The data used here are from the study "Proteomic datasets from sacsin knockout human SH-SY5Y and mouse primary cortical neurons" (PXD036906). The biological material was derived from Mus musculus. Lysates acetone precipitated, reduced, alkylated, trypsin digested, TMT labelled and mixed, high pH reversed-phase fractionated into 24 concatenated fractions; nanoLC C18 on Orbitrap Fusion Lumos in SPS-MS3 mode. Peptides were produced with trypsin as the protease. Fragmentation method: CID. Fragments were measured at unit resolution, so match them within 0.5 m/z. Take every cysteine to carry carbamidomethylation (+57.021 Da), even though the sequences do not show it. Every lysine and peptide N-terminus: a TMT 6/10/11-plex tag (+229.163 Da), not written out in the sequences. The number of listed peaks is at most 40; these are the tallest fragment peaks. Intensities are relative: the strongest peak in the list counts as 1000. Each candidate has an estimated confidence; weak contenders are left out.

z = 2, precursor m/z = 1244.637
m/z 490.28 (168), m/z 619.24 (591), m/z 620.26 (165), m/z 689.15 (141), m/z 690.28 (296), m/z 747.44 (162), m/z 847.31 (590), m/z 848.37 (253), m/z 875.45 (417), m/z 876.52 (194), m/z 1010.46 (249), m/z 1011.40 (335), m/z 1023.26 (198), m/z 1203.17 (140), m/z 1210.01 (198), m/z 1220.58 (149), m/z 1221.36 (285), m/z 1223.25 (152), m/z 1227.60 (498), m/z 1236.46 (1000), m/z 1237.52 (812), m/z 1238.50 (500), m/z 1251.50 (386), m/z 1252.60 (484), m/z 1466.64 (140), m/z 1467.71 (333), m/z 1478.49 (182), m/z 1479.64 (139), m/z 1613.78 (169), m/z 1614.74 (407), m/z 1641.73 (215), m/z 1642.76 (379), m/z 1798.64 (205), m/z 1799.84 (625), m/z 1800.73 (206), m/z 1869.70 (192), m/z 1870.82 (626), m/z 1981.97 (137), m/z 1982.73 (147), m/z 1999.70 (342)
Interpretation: FIEAGQFNDNLYGTSIQSVR - firm, 99%
Theoretical neutral mass: 2487.2597 Da
Matched intensity: 65%
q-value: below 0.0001
From protein: Disks large homolog 3 (Dlg3, P70175)
Neutral mass: 2487.259 Da
Ion assignments: b2 490.28, b3 619.24, b3 M+1 620.26, y6 689.15, b4 690.28, b5 747.44, y8 847.31, y8 M+1 848.37, b6 875.45, b6 M+1 876.52, y9 1010.46, y11-NH3 1220.58, parent-NH3^2 1236.46, y11 1237.52, y11 M+1 1238.50, b9 1251.50, y13 1466.64, b11 1478.49, b11 M+1 1479.64, y14 1613.78, b12 1641.73, y16 1798.64, b14 1799.84, b14 M+1 1800.73, y17 1869.70, b16-H2O 1981.97